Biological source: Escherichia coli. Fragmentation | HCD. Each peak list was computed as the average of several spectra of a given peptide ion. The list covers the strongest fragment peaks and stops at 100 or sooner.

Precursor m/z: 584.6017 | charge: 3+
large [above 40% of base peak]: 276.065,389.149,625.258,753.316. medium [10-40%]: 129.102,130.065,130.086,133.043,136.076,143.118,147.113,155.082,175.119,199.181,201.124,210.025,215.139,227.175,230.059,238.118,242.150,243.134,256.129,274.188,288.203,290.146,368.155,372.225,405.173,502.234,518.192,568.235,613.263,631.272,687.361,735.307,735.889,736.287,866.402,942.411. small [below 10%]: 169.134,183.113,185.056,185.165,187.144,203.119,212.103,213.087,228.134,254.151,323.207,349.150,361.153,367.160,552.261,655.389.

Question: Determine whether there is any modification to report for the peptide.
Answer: Yes, it is modified: carbamidomethylation on C1.

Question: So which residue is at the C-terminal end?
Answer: That is aspartate (D).

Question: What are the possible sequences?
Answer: C[Carbamidomethyl]DILEPGTLQGYDRD (very strong)

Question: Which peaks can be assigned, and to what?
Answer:
* 625.258 = y5
* 389.149 = b3
* 276.065 = b2
* 753.316 = y6
* 736.287 = y6-NH3
* 290.146 = y2
* 199.181 = internal IL-CO
* 136.076 = immonium Y
* 631.272 = b5
* 238.118 = internal PGT-H2O
* 502.234 = b4
* 568.235 = y4
* 405.173 = y3
* 256.129 = internal PGT
* 227.175 = internal IL
* 155.082 = internal PG
* 866.402 = y7
* 243.134 = internal LE
* 368.155 = y6-H2O^2
* 133.043 = a1
* 215.139 = internal TL
* 242.150 = internal LQ
* 735.307 = y6-H2O
* 613.263 = b5-H2O
* 361.153 = a3
* 552.261 = y10-H2O^2
* 187.144 = internal TL-CO
* 349.150 = internal QGY

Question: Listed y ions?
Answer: y2, y3, y4, y5, y6 and y7.

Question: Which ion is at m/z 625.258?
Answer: The peak at m/z 625.258 is the ion y5, which here means the last 5 residues (GYDRD), charge 1+.

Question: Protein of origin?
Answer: Glutamine synthetase (glnA, P0A9C5), residues 90 to 104.